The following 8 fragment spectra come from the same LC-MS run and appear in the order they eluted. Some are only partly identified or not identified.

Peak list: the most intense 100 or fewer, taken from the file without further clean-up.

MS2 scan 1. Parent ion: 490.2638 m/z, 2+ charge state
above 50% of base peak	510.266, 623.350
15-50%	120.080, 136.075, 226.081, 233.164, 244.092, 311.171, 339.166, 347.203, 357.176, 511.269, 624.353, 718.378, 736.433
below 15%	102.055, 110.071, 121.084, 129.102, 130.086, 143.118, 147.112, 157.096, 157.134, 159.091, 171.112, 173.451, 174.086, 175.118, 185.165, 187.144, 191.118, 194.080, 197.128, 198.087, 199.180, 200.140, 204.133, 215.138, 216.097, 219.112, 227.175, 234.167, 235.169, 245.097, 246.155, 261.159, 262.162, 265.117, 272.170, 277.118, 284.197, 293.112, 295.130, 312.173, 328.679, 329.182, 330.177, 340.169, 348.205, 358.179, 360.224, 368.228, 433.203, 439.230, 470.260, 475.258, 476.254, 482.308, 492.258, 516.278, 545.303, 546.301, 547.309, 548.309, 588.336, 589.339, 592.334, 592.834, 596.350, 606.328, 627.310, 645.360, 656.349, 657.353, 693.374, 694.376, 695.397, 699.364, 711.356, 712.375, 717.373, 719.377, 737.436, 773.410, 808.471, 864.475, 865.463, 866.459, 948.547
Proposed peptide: (+27.99)-GGTILYTAR
How sure: more likely than not, 80%
Alternatives: GGT(+27.99)ILYTAR [less likely, 10%]
These differ only in where the modification sits.
Precursor neutral mass: 978.513 Da
Labelled peaks, assuming the first: 136.075 Y immonium | 175.118 y1 | 187.144 int TI-CO | 197.128 int TI-H2O | 199.180 int IL-CO | 215.138 int TI | 216.097 a3 | 226.081 b3-H2O | 227.175 int IL | 244.092 b3 | 245.097 b3 13C | 246.155 y2 | 265.117 int YT | 329.182 a4 | 330.177 y3-NH3 | 339.166 b4-H2O | 340.169 b4-H2O 13C | 347.203 y3 | 348.205 y3 13C | 357.176 b4 | 358.179 b4 13C | 470.260 b5 | 492.258 y4-H2O | 510.266 y4 | 511.269 y4 13C | 606.328 y5-NH3 | 623.350 y5 | 624.353 y5 13C | 736.433 y6 | 737.436 y6 13C

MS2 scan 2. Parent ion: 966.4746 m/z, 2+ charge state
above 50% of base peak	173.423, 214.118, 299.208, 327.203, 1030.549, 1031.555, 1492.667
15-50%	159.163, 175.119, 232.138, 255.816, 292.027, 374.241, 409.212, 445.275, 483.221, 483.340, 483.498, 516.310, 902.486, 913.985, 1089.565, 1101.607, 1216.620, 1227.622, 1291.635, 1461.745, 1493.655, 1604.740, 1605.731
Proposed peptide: AAAIIC[+58.0055]DN[+0.9840]AGADATVAAVQK
How sure: highly likely, 90%
Alternatives: none
Protein: D-ribose ABC transporter substrate-binding protein (WMQ36_02005, A0ABV1D021)
Precursor neutral mass: 1930.935 Da
Labelled peaks: 214.118 b3 | 299.208 a4 | 327.203 b4 | 374.241 y3 | 445.275 y4 | 516.310 y5 | 902.486 y9 | 1030.549 y11 | 1031.555 y11 13C | 1101.607 y12 | 1216.620 y13 | 1492.667 y15 | 1605.731 y16

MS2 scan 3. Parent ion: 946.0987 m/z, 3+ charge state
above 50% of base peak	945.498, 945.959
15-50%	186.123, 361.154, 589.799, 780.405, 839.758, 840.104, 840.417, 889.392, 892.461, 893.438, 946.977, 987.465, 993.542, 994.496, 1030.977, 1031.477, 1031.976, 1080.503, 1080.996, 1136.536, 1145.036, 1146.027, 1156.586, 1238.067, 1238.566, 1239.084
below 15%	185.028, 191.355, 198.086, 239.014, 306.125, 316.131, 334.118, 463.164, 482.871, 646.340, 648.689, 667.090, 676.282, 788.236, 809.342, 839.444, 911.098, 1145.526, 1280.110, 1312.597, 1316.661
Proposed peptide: NVM(+15.99)WEVSNSDGTDDIYYQDLAQKK isolated at M+1
How sure: highly likely, 90%
Alternatives: none
Chemical formula: C122H183N31O45S
Matched intensity: 39%
Bond coverage: 7 of 23
Protein: Zinc-ribbon domain-containing protein (CLOSTASPAR_02760, C0D0H4)
Precursor neutral mass: 2835.274 Da (M+1 peak)
Labelled peaks: 186.123 a2 | 361.154 b3 | 463.164 int M(+15.99)WE | 676.282 b5 | 987.465 y17^2 | 993.542 y8 | 1030.977 y18^2 | 1031.477 y18^2 13C | 1031.976 y18^2 13C2 | 1080.503 y19^2 | 1080.996 y19^2 13C | 1136.536 y20-NH3^2 | 1145.036 y20^2 | 1156.586 y9 | 1238.067 y21^2 | 1238.566 y21^2 13C

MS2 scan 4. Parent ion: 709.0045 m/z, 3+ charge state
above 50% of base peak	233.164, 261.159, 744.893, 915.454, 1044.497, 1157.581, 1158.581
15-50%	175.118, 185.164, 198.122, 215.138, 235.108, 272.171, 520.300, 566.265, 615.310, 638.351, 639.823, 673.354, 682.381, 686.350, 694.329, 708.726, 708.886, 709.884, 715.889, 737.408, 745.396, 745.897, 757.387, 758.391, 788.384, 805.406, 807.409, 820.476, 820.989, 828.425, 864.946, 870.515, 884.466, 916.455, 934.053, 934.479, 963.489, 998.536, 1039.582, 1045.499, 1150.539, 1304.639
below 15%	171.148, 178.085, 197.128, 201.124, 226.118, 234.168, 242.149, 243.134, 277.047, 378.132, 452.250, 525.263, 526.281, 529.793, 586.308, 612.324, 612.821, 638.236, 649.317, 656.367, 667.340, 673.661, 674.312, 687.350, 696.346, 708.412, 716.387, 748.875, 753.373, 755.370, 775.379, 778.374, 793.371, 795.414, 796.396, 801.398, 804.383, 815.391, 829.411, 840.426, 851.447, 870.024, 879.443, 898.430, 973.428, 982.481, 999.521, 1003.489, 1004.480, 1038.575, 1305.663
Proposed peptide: not identified
Precursor neutral mass: 2123.992 Da

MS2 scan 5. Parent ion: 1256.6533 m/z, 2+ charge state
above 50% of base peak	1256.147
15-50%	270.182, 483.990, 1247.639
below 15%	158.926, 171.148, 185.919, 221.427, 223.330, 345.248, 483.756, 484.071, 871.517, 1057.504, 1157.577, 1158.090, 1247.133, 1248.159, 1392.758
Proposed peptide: VVALSDSNGYIYDKDGIQLDVVK isolated at M+1
How sure: about even, 55%
Alternatives: none
Precursor neutral mass: 2511.292 Da (M+1 peak)
Labelled peaks: 171.148 a2 | 270.182 b3 | 345.248 y3 | 871.517 y8 | 1247.133 precursor-H2O^2 | 1247.639 precursor-H2O^2 13C | 1256.147 precursor^2 | 1392.758 y12

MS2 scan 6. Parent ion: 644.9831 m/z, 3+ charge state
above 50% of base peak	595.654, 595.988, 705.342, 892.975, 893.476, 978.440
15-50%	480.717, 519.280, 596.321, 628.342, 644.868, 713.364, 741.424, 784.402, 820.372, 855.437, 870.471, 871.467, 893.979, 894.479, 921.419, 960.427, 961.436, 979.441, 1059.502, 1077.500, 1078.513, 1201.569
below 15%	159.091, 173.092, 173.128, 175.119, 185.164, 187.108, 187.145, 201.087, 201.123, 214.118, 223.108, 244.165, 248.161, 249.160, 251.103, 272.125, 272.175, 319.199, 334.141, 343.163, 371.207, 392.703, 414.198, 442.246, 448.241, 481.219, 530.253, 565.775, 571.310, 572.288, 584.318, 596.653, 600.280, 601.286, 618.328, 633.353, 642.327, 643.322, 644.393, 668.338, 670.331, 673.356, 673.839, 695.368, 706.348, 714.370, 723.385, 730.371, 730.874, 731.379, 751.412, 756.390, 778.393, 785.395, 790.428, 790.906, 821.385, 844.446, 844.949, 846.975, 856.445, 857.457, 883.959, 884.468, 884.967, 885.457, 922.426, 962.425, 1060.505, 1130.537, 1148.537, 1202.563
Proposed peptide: AAAEAWLAAVGTDGEAEATK isolated at M+1
How sure: almost certain, 99%
Alternatives: none
Chemical formula: C83H130N22O31
Matched intensity: 47%
Bond coverage: 15 of 19
Protein: Molecular chaperone Hsp90 (WMQ36_28785, A0ABV1DF36)
Precursor neutral mass: 1931.927 Da (M+1 peak)
Labelled peaks: 159.091 W immonium | 173.092 int AT | 201.087 int AE | 214.118 b3 | 248.161 y2 | 272.125 int AAE | 319.199 y3 | 343.163 b4 | 371.207 int AWL | 414.198 b5 | 442.246 int AWLA | 448.241 y4 | 480.717 y10-H2O^2 | 481.219 y10-H2O^2 13C | 519.280 y5 | 530.253 y11-H2O^2 | 565.775 y12-H2O^2 | 572.288 a6 | 600.280 b6 | 601.286 b6 13C | 705.342 y7 | 706.348 y7 13C | 713.364 b7 | 714.370 b7 13C | 784.402 b8 | 820.372 y8 | 855.437 b9 | 856.445 b9 13C | 921.419 y9 | 922.426 y9 13C | 960.427 y10-H2O | 961.436 y10-H2O 13C | 978.440 y10 | 979.441 y10 13C | 1059.502 y11-H2O | 1060.505 y11-H2O 13C | 1077.500 y11 | 1078.513 y11 13C | 1130.537 y12-H2O | 1148.537 y12 | 1201.569 y13-H2O | 1202.563 y13-H2O 13C

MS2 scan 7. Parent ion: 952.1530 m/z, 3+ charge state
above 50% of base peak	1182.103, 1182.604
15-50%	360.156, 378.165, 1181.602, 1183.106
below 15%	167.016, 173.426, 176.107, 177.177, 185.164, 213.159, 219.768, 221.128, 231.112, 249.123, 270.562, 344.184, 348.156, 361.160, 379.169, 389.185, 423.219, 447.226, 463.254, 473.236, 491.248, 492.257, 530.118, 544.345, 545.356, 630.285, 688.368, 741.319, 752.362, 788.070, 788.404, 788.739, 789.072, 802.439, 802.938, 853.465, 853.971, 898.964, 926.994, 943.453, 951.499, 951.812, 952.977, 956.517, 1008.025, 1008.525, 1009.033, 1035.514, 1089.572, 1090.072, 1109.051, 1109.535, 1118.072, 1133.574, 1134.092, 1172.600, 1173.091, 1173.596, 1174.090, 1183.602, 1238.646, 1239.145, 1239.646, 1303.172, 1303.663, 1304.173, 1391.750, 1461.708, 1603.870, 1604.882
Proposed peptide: FTELPSYYFTPDKLEAYKDGNLLK isolated at M+2
How sure: highly likely, 90%
Alternatives: none
Chemical formula: C135H198N28O40
Matched intensity: 64%
Bond coverage: 6 of 23
Protein: Glycogen synthase (glgA, A0ABV1DE73)
Precursor neutral mass: 2853.437 Da (M+2 peak)
Labelled peaks: 221.128 a2 | 231.112 b2-H2O | 249.123 b2 | 344.184 int TEL | 348.156 int PSY | 360.156 b3-H2O | 361.160 b3-H2O 13C | 378.165 b3 | 379.169 b3 13C | 463.254 a4 | 473.236 b4-H2O | 491.248 b4 | 544.345 y5 | 802.439 y14^2 | 802.938 y14^2 13C | 943.453 b16-NH3^2 | 1008.025 y17^2 | 1008.525 y17^2 13C | 1009.033 y17^2 13C2 | 1133.574 y10-NH3 | 1172.600 y20-H2O^2 | 1181.602 y20^2 | 1182.103 y20^2 13C | 1182.604 y20^2 13C2 | 1183.106 y20^2 13C3 | 1603.870 y14 | 1604.882 y14 13C

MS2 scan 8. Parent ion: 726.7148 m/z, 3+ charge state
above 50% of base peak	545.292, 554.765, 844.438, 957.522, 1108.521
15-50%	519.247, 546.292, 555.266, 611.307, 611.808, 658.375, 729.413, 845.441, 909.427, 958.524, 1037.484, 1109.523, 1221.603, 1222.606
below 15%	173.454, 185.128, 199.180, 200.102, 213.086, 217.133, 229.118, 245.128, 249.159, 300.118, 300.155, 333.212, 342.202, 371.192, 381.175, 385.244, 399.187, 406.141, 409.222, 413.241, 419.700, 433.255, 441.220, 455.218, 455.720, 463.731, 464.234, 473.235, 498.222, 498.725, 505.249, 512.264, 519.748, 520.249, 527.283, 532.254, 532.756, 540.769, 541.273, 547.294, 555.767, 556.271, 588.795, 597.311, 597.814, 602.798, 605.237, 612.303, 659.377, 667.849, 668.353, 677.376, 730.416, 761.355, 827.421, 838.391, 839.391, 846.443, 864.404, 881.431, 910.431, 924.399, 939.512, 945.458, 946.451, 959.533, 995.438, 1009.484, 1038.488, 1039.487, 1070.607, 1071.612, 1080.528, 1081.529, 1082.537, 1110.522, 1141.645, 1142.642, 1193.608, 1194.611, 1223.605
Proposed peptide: LYRPFC[+58.0055]AQALIDAIPDSVK
How sure: about even, 40%
Alternatives: none
Precursor neutral mass: 2177.123 Da
Labelled peaks: 185.128 int AL | 200.102 int AQ | 213.086 int PD | 217.133 b3^2 | 229.118 int ID | 245.128 int PF | 249.159 a2 | 300.118 int PDS | 300.155 int IDA | 333.212 y3 | 342.202 int LID | 399.187 int PDSV | 406.141 int PFC[+58.0055] | 413.241 int ALID | 419.700 b6^2 | 433.255 b3 | 455.218 b7^2 | 455.720 b7^2 13C | 519.247 b8^2 | 519.748 b8^2 13C | 520.249 b8^2 13C2 | 527.283 y5-H2O | 545.292 y5 | 546.292 y5 13C | 547.294 y5 13C2 | 554.765 b9^2 | 555.266 b9^2 13C | 555.767 b9^2 13C2 | 556.271 b9^2 13C3 | 602.798 b10-NH3^2 | 605.237 int PFC[+58.0055]AQ | 611.307 b10^2 | 611.808 b10^2 13C | 658.375 y6 | 659.377 y6 13C | 667.849 b11^2 | 668.353 b11^2 13C | 677.376 b5 | 729.413 y7 | 730.416 y7 13C | 827.421 y8-NH3 | 838.391 b6 | 839.391 b6 13C | 844.438 y8 | 845.441 y8 13C | 846.443 y8 13C2 | 881.431 a7 | 909.427 b7 | 910.431 b7 13C | 939.512 y9-H2O | 957.522 y9 | 958.524 y9 13C | 959.533 y9 13C2 | 1009.484 a8 | 1037.484 b8 | 1038.488 b8 13C | 1039.487 b8 13C2 | 1070.607 y10 | 1071.612 y10 13C | 1080.528 a9 | 1081.529 a9 13C | 1082.537 a9 13C2 | 1108.521 b9 | 1109.523 b9 13C | 1110.522 b9 13C2 | 1141.645 y11 | 1142.642 y11 13C | 1193.608 a10 | 1194.611 a10 13C | 1221.603 b10 | 1222.606 b10 13C | 1223.605 b10 13C2

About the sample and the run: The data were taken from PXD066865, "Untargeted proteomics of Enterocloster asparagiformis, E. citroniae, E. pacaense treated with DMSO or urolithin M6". Anaerobic cultures treated 4 h with 50 µM urolithin M6 or DMSO; cells pelleted, PBS-washed, sonicated in Tris/NaCl lysis buffer with protease inhibitors; soluble proteins analysed by untargeted LC-MS/MS on an Orbitrap Fusion. Sample conditions: material: cell lysate; treatment: vehicle (DMSO); time: 4 h. The digesting enzyme was trypsin. Instrument = Orbitrap Fusion.